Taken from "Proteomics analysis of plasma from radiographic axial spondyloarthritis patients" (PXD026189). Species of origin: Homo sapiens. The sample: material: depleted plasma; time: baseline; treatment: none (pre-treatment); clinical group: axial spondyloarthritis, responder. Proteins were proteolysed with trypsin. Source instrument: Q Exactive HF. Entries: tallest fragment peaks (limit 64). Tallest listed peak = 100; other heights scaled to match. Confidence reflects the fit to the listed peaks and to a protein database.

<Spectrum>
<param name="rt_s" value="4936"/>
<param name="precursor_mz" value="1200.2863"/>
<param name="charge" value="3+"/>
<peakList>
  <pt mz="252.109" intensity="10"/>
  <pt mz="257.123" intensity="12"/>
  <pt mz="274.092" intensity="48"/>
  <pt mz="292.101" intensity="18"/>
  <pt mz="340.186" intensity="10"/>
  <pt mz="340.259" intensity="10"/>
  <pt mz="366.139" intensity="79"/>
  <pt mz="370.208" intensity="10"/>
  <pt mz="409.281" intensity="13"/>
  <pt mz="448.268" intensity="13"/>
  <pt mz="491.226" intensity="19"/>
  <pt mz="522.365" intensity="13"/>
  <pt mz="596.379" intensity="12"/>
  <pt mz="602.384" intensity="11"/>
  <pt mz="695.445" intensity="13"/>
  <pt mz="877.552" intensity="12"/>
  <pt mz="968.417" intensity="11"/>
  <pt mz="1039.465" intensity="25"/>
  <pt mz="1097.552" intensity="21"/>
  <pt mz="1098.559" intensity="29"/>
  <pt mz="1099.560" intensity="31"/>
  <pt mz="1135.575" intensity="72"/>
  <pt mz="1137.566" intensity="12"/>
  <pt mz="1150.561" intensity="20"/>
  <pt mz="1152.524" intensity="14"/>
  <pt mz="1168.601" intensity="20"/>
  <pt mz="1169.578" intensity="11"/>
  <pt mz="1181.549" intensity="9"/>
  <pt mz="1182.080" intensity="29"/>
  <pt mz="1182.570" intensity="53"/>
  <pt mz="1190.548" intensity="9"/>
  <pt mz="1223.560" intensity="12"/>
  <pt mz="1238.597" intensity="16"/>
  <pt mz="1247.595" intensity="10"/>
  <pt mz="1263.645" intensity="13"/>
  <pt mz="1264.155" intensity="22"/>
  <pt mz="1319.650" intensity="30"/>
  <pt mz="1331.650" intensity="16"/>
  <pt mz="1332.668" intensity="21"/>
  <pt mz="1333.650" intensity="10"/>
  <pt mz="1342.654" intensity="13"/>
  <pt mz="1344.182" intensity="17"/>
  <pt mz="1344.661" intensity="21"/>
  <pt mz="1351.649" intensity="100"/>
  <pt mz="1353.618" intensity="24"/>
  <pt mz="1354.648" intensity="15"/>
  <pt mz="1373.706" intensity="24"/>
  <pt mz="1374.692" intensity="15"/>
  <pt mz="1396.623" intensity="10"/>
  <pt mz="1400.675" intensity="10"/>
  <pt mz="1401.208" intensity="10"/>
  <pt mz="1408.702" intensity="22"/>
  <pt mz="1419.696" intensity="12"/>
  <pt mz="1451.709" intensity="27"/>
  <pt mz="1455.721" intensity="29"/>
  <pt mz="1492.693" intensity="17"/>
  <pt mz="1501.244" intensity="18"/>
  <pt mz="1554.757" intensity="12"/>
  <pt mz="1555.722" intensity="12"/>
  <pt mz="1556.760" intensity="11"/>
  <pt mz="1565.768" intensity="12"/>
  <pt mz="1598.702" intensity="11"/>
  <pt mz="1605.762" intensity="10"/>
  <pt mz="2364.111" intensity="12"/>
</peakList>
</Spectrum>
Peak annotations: [(448.27, "y4+"), (1168.60, "y10+"), (1354.65, "y12+"), (1455.72, "y13+"), (1554.76, "y14+"), (1182.08, "y21++"), (1238.60, "y22++"), (1351.65, "y24++"), (1451.71, "y26++"), (1501.24, "y27++"), (1565.77, "y28++"), (340.26, "b3+"), (1373.71, "b25++"), (1319.65, "y24-CH4SO++"), (1342.65, "y24-H2O++"), (1556.76, "y28-H2O++"), (340.19, "internal LPE")]
Peptide call: LLLQQ(deam)VSLPELPGEYSM(ox)KVTGEGC(cam)VYLQTSLK with an M+1 precursor, 0.80 or LLLQ(deam)QVSLPELPGEYSM(ox)KVTGEGC(cam)VYLQTSLK with an M+1 precursor, 0.10
Protein's organism: Homo sapiens
Observed mass: 3597.837 Da (M+1 peak)